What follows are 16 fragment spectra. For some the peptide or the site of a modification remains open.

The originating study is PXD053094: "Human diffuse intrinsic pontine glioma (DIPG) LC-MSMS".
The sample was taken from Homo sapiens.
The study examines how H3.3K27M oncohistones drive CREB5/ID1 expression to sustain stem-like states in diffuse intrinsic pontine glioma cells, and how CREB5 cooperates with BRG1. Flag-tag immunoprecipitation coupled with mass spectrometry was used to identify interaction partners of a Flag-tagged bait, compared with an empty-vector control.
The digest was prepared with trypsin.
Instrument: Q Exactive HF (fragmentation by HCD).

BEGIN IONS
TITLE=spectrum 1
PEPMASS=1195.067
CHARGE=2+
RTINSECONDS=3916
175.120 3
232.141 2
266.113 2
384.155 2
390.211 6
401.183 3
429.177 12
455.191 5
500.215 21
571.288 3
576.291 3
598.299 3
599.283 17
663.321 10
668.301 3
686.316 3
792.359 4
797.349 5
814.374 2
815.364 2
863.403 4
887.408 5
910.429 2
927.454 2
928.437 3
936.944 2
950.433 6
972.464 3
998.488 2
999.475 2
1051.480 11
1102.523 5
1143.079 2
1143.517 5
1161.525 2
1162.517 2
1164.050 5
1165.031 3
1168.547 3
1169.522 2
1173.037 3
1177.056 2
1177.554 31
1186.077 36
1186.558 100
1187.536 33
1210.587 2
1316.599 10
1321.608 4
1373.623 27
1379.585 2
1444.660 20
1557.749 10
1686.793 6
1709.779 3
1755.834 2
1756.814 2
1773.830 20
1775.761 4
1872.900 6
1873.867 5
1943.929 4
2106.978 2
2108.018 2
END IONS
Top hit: unassigned

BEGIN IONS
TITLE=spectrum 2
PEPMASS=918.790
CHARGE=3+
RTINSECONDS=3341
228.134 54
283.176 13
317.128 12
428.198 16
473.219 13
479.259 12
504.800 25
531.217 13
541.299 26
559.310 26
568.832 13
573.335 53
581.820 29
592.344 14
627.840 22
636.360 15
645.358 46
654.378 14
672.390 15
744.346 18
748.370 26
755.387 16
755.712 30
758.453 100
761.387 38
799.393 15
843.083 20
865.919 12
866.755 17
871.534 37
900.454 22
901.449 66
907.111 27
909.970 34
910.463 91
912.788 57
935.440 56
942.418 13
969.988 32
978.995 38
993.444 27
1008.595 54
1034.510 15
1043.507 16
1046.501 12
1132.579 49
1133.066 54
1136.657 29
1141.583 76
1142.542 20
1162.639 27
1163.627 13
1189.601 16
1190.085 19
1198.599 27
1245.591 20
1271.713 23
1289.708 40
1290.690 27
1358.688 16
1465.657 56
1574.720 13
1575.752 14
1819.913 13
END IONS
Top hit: GVAMN(deam)PVEHPFGGGNH(ox)QHIGKPSTIR, probable, 90%
Monoisotopic mass: 2753.3456 Da | Residues whose order the peaks leave open: G1-V2, N5-H9, P10-N15, G20-K21, P22-R26
Fragment assignments: 758.453 y_7 | 912.788 p-18^3+ | 1465.657 b_15 | 228.134 b_3 | 1008.595 y_9 | 573.335 y_5 | 1132.579 y_21-17^2+ | 645.358 y_11^2+ | 1289.708 y_11 | 871.534 y_8 | 909.970 y_17^2+ | 969.988 y_18-17^2+ | 1136.657 y_10 | 1198.599 y_22^2+ | 504.800 y_9^2+ | 843.083 y_23^3+ | 1190.085 y_22-17^2+ | 866.755 y_24^3+ | 1189.601 y_22-18^2+ | 636.360 y_11-18^2+ | 1034.510 y_19-17^2+ | 283.176 int. GKP | 942.418 b_18^2+ | 568.832 y_10^2+

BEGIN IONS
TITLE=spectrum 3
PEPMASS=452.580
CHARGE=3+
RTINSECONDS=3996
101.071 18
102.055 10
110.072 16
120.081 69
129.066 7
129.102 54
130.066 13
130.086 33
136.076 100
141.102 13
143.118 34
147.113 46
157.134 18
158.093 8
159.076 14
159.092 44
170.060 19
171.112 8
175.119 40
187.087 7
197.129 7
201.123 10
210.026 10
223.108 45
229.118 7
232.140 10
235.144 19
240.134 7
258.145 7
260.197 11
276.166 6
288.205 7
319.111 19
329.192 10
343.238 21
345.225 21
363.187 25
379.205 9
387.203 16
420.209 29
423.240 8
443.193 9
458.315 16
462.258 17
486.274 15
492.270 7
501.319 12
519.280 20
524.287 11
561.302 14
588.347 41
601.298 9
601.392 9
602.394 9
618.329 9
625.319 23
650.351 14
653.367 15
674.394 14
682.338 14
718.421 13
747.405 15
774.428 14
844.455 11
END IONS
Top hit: KFLD(cam)GIYVSEK, possible, 60% or (cam)-KFLDGIYVSEK, unlikely, 5%
The fragments leave the site open.
Fragment assignments for the leading candidate: 136.076 imm. Y | 120.081 imm. F | 129.102 y_1-18 | 147.113 y_1 | 130.086 y_1-17 | 363.187 y_3 | 625.319 y_5 | 462.258 y_4 | 561.302 b_4 | 130.066 y_2-17^2+ | 102.055 imm. E | 601.298 b_5-17 | 618.329 b_5 | 258.145 y_2-18 | 276.166 b_2

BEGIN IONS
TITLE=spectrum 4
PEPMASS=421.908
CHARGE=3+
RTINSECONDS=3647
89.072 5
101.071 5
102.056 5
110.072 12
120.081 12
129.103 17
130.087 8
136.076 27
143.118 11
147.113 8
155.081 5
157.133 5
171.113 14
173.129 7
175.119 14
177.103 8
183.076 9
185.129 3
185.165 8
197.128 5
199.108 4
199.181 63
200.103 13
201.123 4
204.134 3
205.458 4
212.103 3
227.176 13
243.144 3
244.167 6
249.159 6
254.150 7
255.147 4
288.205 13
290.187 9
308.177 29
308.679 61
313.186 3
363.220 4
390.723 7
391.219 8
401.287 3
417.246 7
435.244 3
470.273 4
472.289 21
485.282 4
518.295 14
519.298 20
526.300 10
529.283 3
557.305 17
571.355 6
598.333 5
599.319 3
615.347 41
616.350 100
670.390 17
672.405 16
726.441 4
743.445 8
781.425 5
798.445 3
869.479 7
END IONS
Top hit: (pyro)-EAVIAQISSHVK, likely, 70%
Fragment assignments: 129.103 y_1-18 | 670.390 y_6 | 557.305 y_5 | 110.072 imm. H | 183.076 b_2 | 147.113 y_1 | 391.219 y_7-17^2+ | 130.087 y_1-17 | 869.479 y_8 | 390.723 y_7-18^2+ | 254.150 a_3 | 155.081 a_2 | 102.056 imm. E | 781.425 y_7-17 | 101.071 imm. Q | 470.273 y_4 | 435.244 y_8^2+ | 798.445 y_7

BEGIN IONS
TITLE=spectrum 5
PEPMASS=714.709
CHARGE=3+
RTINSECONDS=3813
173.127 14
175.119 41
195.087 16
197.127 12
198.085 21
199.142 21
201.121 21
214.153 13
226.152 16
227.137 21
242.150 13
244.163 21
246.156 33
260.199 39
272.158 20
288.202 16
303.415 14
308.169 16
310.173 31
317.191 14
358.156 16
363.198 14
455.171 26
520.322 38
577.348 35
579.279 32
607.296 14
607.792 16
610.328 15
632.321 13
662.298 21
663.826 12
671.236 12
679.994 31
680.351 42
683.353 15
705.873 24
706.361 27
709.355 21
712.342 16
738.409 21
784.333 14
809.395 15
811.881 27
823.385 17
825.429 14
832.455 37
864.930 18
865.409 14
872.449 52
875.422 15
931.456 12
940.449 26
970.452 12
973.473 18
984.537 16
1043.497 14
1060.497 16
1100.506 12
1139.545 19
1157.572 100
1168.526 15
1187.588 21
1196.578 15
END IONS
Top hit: HGLLVPNNTTDQELQH(cam)IR, unlikely, 35%
Fragment assignments: 175.119 y_1 | 520.322 b_5 | 706.361 y_11^2+ | 195.087 b_2 | 288.202 y_2 | 308.169 b_3 | 1196.578 y_9

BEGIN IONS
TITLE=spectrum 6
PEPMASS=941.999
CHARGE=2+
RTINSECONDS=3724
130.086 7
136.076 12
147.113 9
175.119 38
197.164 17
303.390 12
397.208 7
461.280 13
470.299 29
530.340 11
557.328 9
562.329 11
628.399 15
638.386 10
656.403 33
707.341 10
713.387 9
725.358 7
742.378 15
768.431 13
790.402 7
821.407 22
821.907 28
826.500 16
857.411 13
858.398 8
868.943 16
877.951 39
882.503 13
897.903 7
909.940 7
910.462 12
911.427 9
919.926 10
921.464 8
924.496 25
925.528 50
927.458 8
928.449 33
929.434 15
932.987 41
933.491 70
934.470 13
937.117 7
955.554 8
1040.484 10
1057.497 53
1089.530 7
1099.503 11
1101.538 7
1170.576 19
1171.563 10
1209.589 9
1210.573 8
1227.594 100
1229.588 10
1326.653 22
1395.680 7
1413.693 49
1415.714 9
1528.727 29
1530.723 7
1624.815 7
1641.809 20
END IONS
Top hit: KILDSVGIEADD(-h2o)DRLNK, possible, 45% or KILDSVGIEADDD(-h2o)RLNK, possible, 45%
The fragments leave the site open.
Fragment assignments for the leading candidate: 1227.594 y_11 | 933.491 p-17^2+ | 1057.497 y_9 | 1413.693 y_13 | 932.987 p-18^2+ | 877.951 y_16^2+ | 656.403 b_6 | 928.449 y_8 | 1528.727 y_14 | 470.299 b_4 | 821.907 y_15^2+ iso1 | 1326.653 y_12 | 821.407 y_15^2+ | 1641.809 y_15 | 1170.576 y_10 | 826.500 b_8 | 868.943 b_16^2+ | 628.399 a_6 | 742.378 y_6 | 857.411 y_7 | 530.340 y_4 | 707.341 y_13^2+ | 638.386 b_6-18 | 557.328 b_5 | 1209.589 y_11-18 | 147.113 y_1 | 911.427 y_8-17 | 1210.573 y_11-17 | 955.554 b_9 | 130.086 y_1-17 | 1395.680 y_13-18 | 725.358 y_6-17

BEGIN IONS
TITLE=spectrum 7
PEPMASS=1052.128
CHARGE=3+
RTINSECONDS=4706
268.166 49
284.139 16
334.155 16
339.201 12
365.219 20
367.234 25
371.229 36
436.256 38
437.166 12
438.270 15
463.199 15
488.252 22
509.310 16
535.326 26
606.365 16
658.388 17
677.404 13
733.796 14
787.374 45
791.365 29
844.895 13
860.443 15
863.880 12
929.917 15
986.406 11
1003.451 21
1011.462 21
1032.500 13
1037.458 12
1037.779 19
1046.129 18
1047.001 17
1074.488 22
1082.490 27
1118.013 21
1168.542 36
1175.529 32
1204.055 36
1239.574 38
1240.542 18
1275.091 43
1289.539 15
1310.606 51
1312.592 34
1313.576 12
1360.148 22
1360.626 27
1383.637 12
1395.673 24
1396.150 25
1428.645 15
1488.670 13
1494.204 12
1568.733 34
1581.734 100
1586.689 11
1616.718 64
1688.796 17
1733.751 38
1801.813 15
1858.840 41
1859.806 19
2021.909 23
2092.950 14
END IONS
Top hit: FWEVISDEHGIDPTGTYHGDSDLQLER + a calcium ion in place of two protons (+37.947 Da) (site open), possible, 40%
Fragment assignments: 787.374 y_14-18^2+ | 1046.129 p-18^3+ | 1240.542 y_22^2+ | 1688.796 y_15 | 658.388 y_5 | 1047.001 y_19-18^2+ | 334.155 b_2 | 860.443 y_7 | 463.199 b_3 | 733.796 b_12^2+ | 2092.950 y_19-18 | 1032.500 y_9 | 844.895 y_15^2+

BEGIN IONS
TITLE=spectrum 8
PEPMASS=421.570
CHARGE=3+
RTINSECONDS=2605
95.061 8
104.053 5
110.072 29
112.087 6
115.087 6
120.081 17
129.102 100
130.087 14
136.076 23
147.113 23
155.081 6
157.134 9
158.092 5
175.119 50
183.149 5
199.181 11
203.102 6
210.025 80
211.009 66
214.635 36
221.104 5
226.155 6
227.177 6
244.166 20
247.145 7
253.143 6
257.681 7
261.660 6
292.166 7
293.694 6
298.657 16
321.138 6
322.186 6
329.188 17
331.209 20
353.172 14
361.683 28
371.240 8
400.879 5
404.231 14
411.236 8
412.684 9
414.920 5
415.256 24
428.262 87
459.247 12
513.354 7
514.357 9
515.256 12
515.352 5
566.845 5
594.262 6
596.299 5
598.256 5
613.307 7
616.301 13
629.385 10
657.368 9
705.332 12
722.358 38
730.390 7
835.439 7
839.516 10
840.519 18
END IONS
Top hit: KGH(cam)AVGDIPGVR, unlikely, 20% or KGHAVGD(cam)IPGVR, unlikely, 15%
The fragments leave the site open.
Fragment assignments for the leading candidate: 428.262 y_4 | 175.119 y_1 | 722.358 b_7 | 214.635 y_4^2+ | 110.072 imm. H | 361.683 b_7^2+ | 331.209 y_3 | 353.172 b_7-17^2+ | 705.332 b_7-17 | 411.236 y_4-17 | 835.439 b_8 | 112.087 imm. R-17 | 158.092 y_1-17

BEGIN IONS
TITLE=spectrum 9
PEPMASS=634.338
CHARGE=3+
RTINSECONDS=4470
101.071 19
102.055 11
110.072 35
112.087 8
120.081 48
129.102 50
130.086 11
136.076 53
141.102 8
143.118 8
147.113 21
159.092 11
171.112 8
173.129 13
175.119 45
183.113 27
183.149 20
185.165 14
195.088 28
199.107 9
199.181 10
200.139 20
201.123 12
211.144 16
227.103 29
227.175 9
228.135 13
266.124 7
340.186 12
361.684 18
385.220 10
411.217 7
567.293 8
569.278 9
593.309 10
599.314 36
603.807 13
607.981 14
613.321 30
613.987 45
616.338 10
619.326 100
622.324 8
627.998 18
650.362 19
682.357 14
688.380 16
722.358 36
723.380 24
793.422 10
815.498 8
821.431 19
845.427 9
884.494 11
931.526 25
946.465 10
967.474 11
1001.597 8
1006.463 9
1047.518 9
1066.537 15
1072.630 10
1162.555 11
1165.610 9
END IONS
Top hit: unknown

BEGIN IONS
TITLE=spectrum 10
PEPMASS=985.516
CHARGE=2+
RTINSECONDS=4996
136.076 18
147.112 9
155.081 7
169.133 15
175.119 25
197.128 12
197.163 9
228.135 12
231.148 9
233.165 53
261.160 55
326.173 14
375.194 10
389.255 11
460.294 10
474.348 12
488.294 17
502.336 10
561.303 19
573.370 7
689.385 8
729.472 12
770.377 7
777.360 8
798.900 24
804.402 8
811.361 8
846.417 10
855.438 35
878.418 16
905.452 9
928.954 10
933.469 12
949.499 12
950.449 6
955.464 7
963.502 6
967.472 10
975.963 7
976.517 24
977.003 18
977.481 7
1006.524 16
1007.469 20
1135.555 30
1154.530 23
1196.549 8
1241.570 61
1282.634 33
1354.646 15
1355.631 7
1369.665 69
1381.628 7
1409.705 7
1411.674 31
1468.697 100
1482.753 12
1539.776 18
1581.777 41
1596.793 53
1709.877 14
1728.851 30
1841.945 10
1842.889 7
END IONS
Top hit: KLFIGGLSFETTDE(cam)SLR, likely, 70%
Fragment assignments: 1468.697 y_13 | 1241.570 y_10 | 1581.777 y_14 | 1411.674 y_12 | 1728.851 y_15 | 175.119 y_1 | 976.517 p-18^2+ | 1154.530 y_9 | 1007.469 y_8 | 561.303 y_4 | 977.003 p-17^2+ | 878.418 y_7 | 1354.646 y_11 | 474.348 a_4 | 228.135 int. IGG | 729.472 b_7 | 389.255 b_3 | 1841.945 y_16 | 502.336 b_4 | 777.360 y_6 | 1409.705 b_13

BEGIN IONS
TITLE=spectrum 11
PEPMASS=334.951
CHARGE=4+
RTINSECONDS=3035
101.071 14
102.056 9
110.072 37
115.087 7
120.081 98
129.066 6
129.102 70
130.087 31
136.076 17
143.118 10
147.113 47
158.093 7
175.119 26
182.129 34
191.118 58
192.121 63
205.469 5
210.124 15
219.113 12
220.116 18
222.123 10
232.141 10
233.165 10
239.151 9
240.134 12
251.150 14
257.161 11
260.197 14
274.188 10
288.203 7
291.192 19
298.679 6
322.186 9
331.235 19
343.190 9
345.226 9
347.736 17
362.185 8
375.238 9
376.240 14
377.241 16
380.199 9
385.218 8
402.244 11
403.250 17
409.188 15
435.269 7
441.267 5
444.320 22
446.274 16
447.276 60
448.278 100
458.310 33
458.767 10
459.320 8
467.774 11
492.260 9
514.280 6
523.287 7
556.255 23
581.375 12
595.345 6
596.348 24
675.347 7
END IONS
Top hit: KQQQELHLALK as its M+1 isotope, confident, 99%
Monoisotopic mass: 1334.7670 Da | Residues whose order the peaks leave open: K1-Q2, Q4-E5
Fragment assignments: 120.081 b_2-18^2+ | 129.102 y_1-18 | 147.113 y_1 | 110.072 imm. H | 130.087 y_1-17 | 444.320 y_4 | 291.192 y_5^2+ | 331.235 y_3 | 347.736 y_6^2+ | 403.250 y_7-18^2+ | 101.071 imm. Q | 260.197 y_2 | 240.134 b_2-17 | 581.375 y_5 | 467.774 y_8-17^2+ | 257.161 b_2 | 239.151 b_2-18 | 102.056 imm. E | 322.186 int. HLA | 385.218 b_3 | 435.269 int. LHLA | 595.345 b_10^2+

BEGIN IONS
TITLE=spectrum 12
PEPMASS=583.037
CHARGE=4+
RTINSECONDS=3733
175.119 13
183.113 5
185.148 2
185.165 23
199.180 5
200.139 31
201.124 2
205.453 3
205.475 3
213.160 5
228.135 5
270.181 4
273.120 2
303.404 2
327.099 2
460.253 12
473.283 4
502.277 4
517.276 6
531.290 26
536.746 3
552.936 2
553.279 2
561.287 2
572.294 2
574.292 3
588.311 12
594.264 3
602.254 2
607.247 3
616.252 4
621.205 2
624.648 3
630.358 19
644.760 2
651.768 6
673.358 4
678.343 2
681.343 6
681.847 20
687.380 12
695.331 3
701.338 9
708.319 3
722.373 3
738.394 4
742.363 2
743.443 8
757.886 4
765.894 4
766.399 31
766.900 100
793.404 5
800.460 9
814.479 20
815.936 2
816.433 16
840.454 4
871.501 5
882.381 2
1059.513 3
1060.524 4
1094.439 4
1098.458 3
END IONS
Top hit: NIDDGTSDRPYSH(cam)ALVAGIDR, possible, 40% or NIDDGTSD(cam)RPYSHALVAGIDR, unlikely, 10% or NIDD(cam)GTSDRPYSHALVAGIDR, unlikely, 5% or NID(cam)DGTSDRPYSHALVAGIDR, unlikely, 5%
The fragments leave the site open.
Fragment assignments for the leading candidate: 200.139 a_2 | 531.290 y_5 | 814.479 y_8 | 630.358 y_6 | 175.119 y_1 | 460.253 y_4 | 701.338 y_19^3+ | 743.443 y_7 | 228.135 b_2 | 616.252 b_6 | 624.648 y_17^3+ | 273.120 y_2-17

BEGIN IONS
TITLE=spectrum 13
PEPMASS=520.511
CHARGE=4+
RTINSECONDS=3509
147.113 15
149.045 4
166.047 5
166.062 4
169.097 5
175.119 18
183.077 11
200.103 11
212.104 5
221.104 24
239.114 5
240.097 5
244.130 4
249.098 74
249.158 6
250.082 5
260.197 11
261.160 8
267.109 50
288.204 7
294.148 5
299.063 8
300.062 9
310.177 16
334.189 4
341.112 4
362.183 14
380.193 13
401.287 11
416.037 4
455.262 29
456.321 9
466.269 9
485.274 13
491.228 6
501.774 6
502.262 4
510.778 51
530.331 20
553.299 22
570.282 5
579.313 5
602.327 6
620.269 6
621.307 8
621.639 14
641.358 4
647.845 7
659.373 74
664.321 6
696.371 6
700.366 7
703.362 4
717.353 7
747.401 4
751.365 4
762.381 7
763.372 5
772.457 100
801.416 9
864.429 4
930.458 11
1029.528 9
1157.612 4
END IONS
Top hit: AQQN(deam)NVEHKVETFSGVYK, possible, 45% or AQQNN(deam)VEHKVETFSGVYK, unlikely, 35% or AQQNNVEHKVETFSGVYK as its M+1 isotope, unlikely, 10%
Fragment assignments for the leading candidate: 553.299 y_5 | 310.177 y_2 | 147.113 y_1 | 930.458 y_8 | 200.103 b_2 | 183.077 b_2-17 | 1029.528 y_9 | 801.416 y_7 | 466.269 y_4 | 647.845 y_11^2+ | 700.366 y_6 | 579.313 y_10^2+ | 1157.612 y_10 | 703.362 y_12-18^2+

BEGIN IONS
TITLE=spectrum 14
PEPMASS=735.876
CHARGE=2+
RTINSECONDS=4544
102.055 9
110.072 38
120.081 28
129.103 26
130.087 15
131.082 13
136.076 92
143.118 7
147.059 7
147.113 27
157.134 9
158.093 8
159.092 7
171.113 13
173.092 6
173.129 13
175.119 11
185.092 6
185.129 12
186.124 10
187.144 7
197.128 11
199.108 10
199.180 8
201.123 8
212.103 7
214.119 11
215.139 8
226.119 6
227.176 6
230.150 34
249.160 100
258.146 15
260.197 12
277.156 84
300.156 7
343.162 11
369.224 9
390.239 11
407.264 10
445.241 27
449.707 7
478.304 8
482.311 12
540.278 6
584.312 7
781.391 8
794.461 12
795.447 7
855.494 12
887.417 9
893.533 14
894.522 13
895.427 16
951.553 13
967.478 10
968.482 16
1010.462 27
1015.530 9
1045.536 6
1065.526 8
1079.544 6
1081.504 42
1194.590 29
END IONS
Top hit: YLLADC(pam)NEAFIK, likely, 70%
Fragment assignments: 249.160 a_2 | 136.076 imm. Y | 277.156 b_2 | 1081.504 y_9 | 1194.590 y_10 | 120.081 imm. F | 147.113 y_1 | 1010.462 y_8 | 129.103 y_1-18 | 895.427 y_7 | 130.087 y_1-17 | 185.129 int. LA | 260.197 y_2 | 390.239 b_3 | 407.264 y_3 | 102.055 imm. E | 157.134 int. LA-28 | 199.180 int. LL-28 | 478.304 y_4 | 300.156 int. LAD | 227.176 int. LL

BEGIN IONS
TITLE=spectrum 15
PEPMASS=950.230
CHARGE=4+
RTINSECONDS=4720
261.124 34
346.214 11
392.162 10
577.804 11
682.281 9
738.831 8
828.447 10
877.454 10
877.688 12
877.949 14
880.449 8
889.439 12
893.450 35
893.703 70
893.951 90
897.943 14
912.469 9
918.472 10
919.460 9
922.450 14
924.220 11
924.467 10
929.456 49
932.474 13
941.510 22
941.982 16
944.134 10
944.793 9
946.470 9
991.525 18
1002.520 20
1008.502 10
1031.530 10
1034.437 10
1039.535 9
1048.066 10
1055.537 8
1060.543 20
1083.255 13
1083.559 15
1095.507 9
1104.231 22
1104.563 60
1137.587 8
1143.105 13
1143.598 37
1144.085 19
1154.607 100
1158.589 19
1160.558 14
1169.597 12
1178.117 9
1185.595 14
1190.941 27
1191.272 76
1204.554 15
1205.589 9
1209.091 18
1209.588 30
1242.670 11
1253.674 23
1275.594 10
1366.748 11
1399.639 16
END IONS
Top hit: INPYMSSPC(pam)HIEM(ox)ILTEKEQIVPKPEEEVAQK, unlikely, 25% or INPYM(ox)SSPC(pam)HIEMILTEKEQIVPKPEEEVAQK, unlikely, 10%
The fragments leave the site open.
Fragment assignments for the leading candidate: 1154.607 y_10 | 893.951 y_30^4+ iso2 | 1191.272 y_30^3+ iso1 | 893.703 y_30^4+ iso1 | 1104.563 y_28^3+ iso1 | 929.456 y_8 | 893.450 y_30^4+ | 1190.941 y_30^3+ | 1253.674 y_11 | 1104.231 y_28^3+ | 1060.543 y_27^3+ | 1002.520 y_25^3+ | 1158.589 y_29^3+ | 991.525 y_17^2+ | 932.474 y_16-17^2+ | 1169.597 y_20-17^2+ | 577.804 y_10^2+ | 1242.670 y_21^2+ | 1366.748 y_12 | 346.214 y_3 | 392.162 int. PYM | 1031.530 y_26^3+ | 1048.066 y_18^2+ | 1178.117 y_20^2+ | 1039.535 y_9-18 | 1137.587 y_10-17

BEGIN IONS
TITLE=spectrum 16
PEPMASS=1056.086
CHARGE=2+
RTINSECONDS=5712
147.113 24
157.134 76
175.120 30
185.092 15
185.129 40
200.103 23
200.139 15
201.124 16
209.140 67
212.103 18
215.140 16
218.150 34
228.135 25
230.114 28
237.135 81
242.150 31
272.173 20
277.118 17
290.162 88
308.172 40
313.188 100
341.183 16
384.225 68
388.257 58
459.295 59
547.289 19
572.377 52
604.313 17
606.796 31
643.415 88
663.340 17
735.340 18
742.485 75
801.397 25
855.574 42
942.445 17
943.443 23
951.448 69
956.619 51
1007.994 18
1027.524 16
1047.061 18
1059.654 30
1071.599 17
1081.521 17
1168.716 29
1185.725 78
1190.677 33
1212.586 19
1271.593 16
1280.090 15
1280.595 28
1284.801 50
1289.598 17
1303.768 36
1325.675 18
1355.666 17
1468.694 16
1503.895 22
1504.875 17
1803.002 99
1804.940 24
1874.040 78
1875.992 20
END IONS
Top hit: HVAPSDTVLMFNVALVLQR as its M+1 isotope, probable, 85%
Monoisotopic mass: 2109.1405 Da | Residues whose order the peaks leave open: H1-V2, P4-D6, T7-V8, F11-Q18
Fragment assignments: 1803.002 y_16 | 290.162 b_3-18 | 237.135 b_2 | 1874.040 y_17 | 209.140 a_2 | 308.172 b_3 | 1303.768 y_11 | 1190.677 y_10 | 175.120 y_1 | 1059.654 y_9 | 1503.895 y_13 | 1047.061 p-17^2+